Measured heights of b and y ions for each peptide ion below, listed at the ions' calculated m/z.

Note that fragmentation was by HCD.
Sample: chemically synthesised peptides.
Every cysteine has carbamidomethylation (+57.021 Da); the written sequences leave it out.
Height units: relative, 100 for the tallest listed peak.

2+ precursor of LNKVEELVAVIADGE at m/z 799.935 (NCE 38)
(148.060 60) y1
(205.082 100) y2
(228.134 11) b2
(320.109 42) y3
(356.229 20) b3
(391.146 25) y4
(413.737 12) b7(2+)
(455.298 31) b4
(463.271 15) b8(2+)
(498.790 13) b9(2+)
(504.230 18) y5
(548.324 2) b10(2+)
(584.340 17) b5
(603.298 2) y6
(674.336 1) y7
(713.383 22) b6
(773.404 1) y8
(826.467 33) b7
(925.535 21) b8
(996.572 47) b9
(1095.641 19) b10
(1208.725 1) b11

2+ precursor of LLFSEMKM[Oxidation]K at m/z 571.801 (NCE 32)
(147.113 11) y1
(227.175 62) b2
(294.148 17) y2
(374.244 4) b3
(385.183 9) y6(2+)
(422.243 10) y3
(458.717 56) y7(2+)
(515.259 23) y8(2+)
(553.284 21) y4
(682.326 13) y5
(769.358 56) y6
(916.427 100) y7
(1029.511 13) y8

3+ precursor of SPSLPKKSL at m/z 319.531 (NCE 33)
(132.102 15) y1
(185.092 61) b2
(219.134 12) y2
(272.124 4) b3
(286.692 38) y5(2+)
(343.234 4) y6(2+)
(347.229 57) y3
(369.729 6) b7(2+)
(386.750 4) y7(2+)
(435.276 3) y8(2+)
(475.324 24) y4
(572.377 100) y5
(685.461 7) y6
(738.451 1) b7
(772.493 9) y7

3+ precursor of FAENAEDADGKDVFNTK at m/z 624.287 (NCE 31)
(147.113 46) y1
(219.113 68) b2
(248.160 14) y2
(348.155 12) b3
(362.203 10) y3
(454.745 13) y8(2+)
(509.272 25) y4
(547.777 17) y10(2+)
(605.291 26) y11(2+)
(608.340 12) y5
(669.812 37) y12(2+)
(705.331 61) y13(2+)
(723.367 21) y6
(762.352 67) y14(2+)
(826.874 100) y15(2+)
(851.462 6) y7
(862.392 78) y16(2+)
(862.874 60) b16(2+)
(908.484 17) y8
(1023.511 17) y9
(1094.548 9) y10
(1209.575 13) y11
(1338.617 9) y12

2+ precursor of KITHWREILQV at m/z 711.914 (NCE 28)
(118.086 10) y1
(242.186 6) b2
(246.145 25) y2
(343.234 6) b3
(359.229 9) y3
(476.262 7) b7(2+)
(480.293 13) b4
(532.804 29) b8(2+)
(540.801 7) y8(2+)
(589.346 55) b9(2+)
(591.325 27) y9(2+)
(647.867 8) y10(2+)
(653.375 100) b10(2+)
(666.372 7) b5
(757.457 12) y6
(822.473 4) b6
(943.536 23) y7
(951.516 5) b7
(1064.600 19) b8
(1080.595 20) y8
(1177.684 20) b9
(1181.643 32) y9

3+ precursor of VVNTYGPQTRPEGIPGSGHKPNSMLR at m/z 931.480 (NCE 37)
(175.119 26) y1
(199.144 36) b2
(288.203 3) y2
(313.187 14) b3
(414.235 5) b4
(491.766 4) y8(2+)
(506.276 4) y4
(592.304 5) y11(2+)
(620.318 5) y5
(640.830 23) y12(2+)
(700.352 9) b13(2+)
(717.371 100) y6
(845.466 24) y7
(960.479 3) b9
(967.505 3) y18(2+)
(982.525 4) y8
(1039.547 6) y9
(1080.061 14) y20(2+)
(1108.571 38) y21(2+)
(1116.580 4) b10
(1183.600 8) y11
(1240.627 11) y23(2+)
(1280.653 30) y12
(1297.648 23) y24(2+)
(1347.182 4) y25(2+)
(1399.696 5) b13
(1450.758 5) y14
(1512.781 5) b14
(1676.854 10) y16

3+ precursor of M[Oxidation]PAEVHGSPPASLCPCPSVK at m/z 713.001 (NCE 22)
(147.113 2) y1
(245.095 2) b2
(344.178 13) y6(2+)
(413.182 7) b8(2+)
(424.194 16) y7(2+)
(430.266 3) y4
(461.708 9) b9(2+)
(480.736 2) y8(2+)
(510.234 5) b10(2+)
(524.252 6) y9(2+)
(545.753 17) b11(2+)
(589.269 27) b12(2+)
(608.297 2) y11(2+)
(645.811 22) b13(2+)
(656.823 100) y12(2+)
(681.302 2) b6
(687.349 81) y6
(725.826 39) b14(2+)
(825.356 39) b8
(847.380 40) y7
(911.435 3) y17(2+)
(946.953 5) y18(2+)
(960.464 11) y8
(995.480 8) y19(2+)
(995.945 2) b19(2+)
(1047.496 14) y9
(1090.499 4) b11
(1118.533 6) y10
(1177.531 7) b12
(1215.586 12) y11
(1290.615 8) b13
(1312.639 2) y12
(1450.645 5) b14

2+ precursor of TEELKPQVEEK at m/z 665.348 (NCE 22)
(147.113 14) y1
(231.098 34) b2
(276.155 45) y2
(360.140 56) b3
(405.198 9) y3
(429.240 1) y7(2+)
(473.224 43) b4
(485.782 8) y8(2+)
(504.266 3) y4
(527.774 2) b9(2+)
(550.303 53) y9(2+)
(592.296 3) b10(2+)
(601.319 14) b5
(614.825 10) y10(2+)
(729.378 100) y6
(826.430 2) b7
(857.473 23) y7
(925.499 6) b8
(970.557 17) y8
(1054.542 24) b9
(1099.599 12) y9
(1183.584 11) b10

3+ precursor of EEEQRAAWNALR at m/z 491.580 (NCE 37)
(175.119 62) y1
(180.124 1) y3(2+)
(259.092 4) b2
(288.203 21) y2
(330.185 1) y5(2+)
(336.651 1) b5(2+)
(359.240 44) y3
(372.170 7) b6(2+)
(473.283 100) y4
(479.272 18) y8(2+)
(543.302 41) y9(2+)
(607.823 42) y10(2+)
(659.362 49) y5
(672.344 14) y11(2+)
(730.399 17) y6
(743.332 2) b6
(801.437 15) y7
(814.369 4) b7
(1000.448 1) b8